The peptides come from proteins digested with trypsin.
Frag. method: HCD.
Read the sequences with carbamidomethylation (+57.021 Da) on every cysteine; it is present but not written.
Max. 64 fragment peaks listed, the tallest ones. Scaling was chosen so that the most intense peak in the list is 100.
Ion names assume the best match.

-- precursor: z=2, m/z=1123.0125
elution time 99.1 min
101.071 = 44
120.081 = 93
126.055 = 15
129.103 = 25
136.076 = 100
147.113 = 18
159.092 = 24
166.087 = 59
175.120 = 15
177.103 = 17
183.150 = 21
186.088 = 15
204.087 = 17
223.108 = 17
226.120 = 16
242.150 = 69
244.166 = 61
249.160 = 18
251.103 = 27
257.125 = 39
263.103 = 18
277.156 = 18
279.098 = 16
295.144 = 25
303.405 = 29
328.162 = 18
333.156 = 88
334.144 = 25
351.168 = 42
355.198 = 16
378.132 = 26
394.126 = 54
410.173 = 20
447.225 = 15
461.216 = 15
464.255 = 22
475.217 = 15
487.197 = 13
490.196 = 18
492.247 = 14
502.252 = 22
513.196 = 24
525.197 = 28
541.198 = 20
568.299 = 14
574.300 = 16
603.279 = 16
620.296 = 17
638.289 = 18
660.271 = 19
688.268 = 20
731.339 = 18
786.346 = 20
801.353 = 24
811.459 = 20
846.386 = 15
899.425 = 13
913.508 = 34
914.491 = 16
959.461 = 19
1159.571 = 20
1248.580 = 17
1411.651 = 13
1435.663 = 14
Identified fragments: 101.071 immonium Q; 120.081 immonium F; 136.076 immonium Y; 166.087 y1; 223.108 y2; 251.103 a2; 279.098 b2; 328.162 internal-QAQ; 333.156 y3-H2O; 334.144 y3-NH3; 351.168 y3; 378.132 internal-DDF; 394.126 b3; 410.173 internal-DFF; 447.225 y4-NH3; 464.255 y4; 492.247 internal-QSYL; 513.196 a4; 525.197 internal-DDFF; 541.198 b4; 660.271 a5; 688.268 b5; 801.353 b6
Candidate sequences: {"YDDFFLSSTQAQQSYLQGF": "99%"}
Modified residues: none
Precursor error: +4.1 ppm
Share of listed intensity explained: 49%
Cleavages seen: 9 of 18
Peptide ends: one end was not made by the enzyme
Order not fixed by the main ion series: Y1-D2, S7-Y15